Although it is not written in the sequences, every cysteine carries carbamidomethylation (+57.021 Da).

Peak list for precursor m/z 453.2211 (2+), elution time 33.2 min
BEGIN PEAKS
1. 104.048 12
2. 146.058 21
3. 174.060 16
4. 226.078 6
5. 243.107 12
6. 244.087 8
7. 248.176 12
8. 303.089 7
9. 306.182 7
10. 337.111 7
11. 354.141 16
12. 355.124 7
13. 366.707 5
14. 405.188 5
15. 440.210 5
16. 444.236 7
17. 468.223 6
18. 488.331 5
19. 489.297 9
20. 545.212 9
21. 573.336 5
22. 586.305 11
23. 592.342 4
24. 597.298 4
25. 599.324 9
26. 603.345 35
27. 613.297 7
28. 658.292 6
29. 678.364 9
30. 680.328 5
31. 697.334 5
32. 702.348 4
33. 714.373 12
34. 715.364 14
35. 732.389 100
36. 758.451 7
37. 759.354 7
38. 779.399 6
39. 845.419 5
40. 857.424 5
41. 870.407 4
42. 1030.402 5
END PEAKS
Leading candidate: (ac)-MENQLTK - 0.90
Mods: acetylation on the N-terminus | Calculated mass: 904.4324 Da | Mass error: -5.3 ppm | Explained intensity: 44% | Cleavages seen: 5 of 6 | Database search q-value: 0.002 | Protein match: Peroxisomal carnitine O-octanoyltransferase (Crot, Q9DC50) | Location: 1-7 | Measured neutral mass: 904.428 Da | Order not shown by the fragments: T6-K7
Peak annotations:
BEGIN PEAKS
1. 104.048 12 = n/a
2. 146.058 21 = n/a
3. 174.060 16 = b1
4. 226.078 6 = n/a
5. 243.107 12 = n/a
6. 244.087 8 = n/a
7. 248.176 12 = n/a
8. 303.089 7 = n/a
9. 306.182 7 = n/a
10. 337.111 7 = n/a
11. 354.141 16 = n/a
12. 355.124 7 = n/a
13. 366.707 5 = n/a
14. 405.188 5 = n/a
15. 440.210 5 = n/a
16. 444.236 7 = n/a
17. 468.223 6 = n/a
18. 488.331 5 = n/a
19. 489.297 9 = y4
20. 545.212 9 = b4
21. 573.336 5 = n/a
22. 586.305 11 = n/a
23. 592.342 4 = n/a
24. 597.298 4 = n/a
25. 599.324 9 = n/a
26. 603.345 35 = y5
27. 613.297 7 = n/a
28. 658.292 6 = b5
29. 678.364 9 = n/a
30. 680.328 5 = n/a
31. 697.334 5 = n/a
32. 702.348 4 = n/a
33. 714.373 12 = y6-H2O
34. 715.364 14 = y6-NH3
35. 732.389 100 = y6
36. 758.451 7 = n/a
37. 759.354 7 = n/a
38. 779.399 6 = n/a
39. 845.419 5 = n/a
40. 857.424 5 = n/a
41. 870.407 4 = n/a
42. 1030.402 5 = n/a
END PEAKS

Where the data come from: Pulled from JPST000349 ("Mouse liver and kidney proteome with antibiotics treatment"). Sample source (organism): Mus musculus. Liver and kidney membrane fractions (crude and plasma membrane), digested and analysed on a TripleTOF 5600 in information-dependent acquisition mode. Digestion was done with trypsin. These spectra were measured on TripleTOF 5600.